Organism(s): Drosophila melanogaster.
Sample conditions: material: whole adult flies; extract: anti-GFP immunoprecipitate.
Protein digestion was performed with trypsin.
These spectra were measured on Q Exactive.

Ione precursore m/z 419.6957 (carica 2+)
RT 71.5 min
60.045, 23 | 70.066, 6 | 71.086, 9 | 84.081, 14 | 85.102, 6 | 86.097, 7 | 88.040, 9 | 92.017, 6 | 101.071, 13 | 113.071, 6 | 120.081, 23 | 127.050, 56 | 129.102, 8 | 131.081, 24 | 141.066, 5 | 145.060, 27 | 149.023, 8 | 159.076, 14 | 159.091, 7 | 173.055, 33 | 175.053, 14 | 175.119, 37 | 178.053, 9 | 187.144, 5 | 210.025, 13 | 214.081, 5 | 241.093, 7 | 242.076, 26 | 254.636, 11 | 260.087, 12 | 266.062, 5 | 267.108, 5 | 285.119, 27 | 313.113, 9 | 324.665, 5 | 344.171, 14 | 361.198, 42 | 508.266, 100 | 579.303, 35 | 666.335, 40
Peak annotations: 175.119 y(1) +R, 361.198 y(2) +W, 508.266 y(3) +F, 579.303 y(4) +A, 666.335 y(5) +S, 173.055 b(2) +GD, 260.087 b(3) +S, 344.171 y(2)-17, 324.665 y(5)-18^2, 242.076 b(3)-18, 313.113 b(4)-18, 145.060 a(2), 131.081 int(SA-28), 141.066 int(SA-18), 159.076 int(SA), 60.045 immonium S, 88.040 immonium D, 120.081 immonium F, 159.091 immonium W
Best hit: GDSAFWR (confidence 0.99)
Modifications: none; Formula: C38H51N11O11; Calculated monoisotopic mass: 837.3770 Da; Precursor mass error: -0.1 ppm; Cleavages seen: 5 of 6; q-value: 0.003; Protein match: Sarcoplasmic calcium-binding protein, isoform C (CBP, M9PHB8); Taxon: Drosophila melanogaster; Observed mass: 837.377 Da; Stretches of unproven order: G1-D2